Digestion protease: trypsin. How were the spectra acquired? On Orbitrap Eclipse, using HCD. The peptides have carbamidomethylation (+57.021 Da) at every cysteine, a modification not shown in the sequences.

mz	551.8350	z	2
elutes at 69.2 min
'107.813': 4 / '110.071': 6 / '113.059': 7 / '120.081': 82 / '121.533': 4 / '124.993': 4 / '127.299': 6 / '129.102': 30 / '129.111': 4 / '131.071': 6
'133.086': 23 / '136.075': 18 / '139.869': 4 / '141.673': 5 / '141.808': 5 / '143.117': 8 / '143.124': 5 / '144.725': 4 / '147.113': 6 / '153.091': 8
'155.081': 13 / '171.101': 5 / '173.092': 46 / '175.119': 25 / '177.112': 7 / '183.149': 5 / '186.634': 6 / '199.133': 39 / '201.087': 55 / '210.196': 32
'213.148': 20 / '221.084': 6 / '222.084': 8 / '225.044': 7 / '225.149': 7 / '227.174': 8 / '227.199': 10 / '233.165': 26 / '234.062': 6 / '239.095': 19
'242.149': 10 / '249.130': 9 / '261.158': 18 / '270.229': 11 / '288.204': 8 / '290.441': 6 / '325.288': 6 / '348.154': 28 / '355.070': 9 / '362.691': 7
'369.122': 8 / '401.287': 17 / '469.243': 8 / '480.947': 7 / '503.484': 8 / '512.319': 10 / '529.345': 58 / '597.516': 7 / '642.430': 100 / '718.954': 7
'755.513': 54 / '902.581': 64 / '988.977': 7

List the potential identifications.
AEFLLQLLR 0.99

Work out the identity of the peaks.
immonium F	120.081
a2	173.092
y1	175.119
b2	201.087
LL internal	227.174
FL-CO internal	233.165
LQ internal	242.149
FL internal	261.158
y2	288.204
b3	348.154
y3	401.287
y4-NH3	512.319
y4	529.345
y5	642.430
y6	755.513
y7	902.581

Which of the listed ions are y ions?
y1, y2, y3, y4, y5, y6 and y7.

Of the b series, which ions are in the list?
b2 and b3.